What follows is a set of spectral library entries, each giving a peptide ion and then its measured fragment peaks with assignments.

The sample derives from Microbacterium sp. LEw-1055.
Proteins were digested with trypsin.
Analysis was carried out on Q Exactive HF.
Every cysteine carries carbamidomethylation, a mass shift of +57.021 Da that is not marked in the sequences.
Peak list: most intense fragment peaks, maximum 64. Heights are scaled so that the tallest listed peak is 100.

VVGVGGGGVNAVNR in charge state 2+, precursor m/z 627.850
129.103	56	int(VG-CO)
141.103	4	?
157.096	18	int(VG)
171.149	100	a2
175.119	21	y1
199.144	51	b2
211.144	5	?
214.118	5	int(VN)
229.093	4	int(GGGG)
256.165	76	b3
289.160	4	y2
300.167	6	?
313.185	4	int(VGVG)
327.237	14	?
388.229	5	y3
573.311	19	y5
729.392	4	y7
786.424	13	y8
843.437	15	y9
900.465	85	y10
999.536	4	y11
1056.559	32	y12
Posterior probability: 99%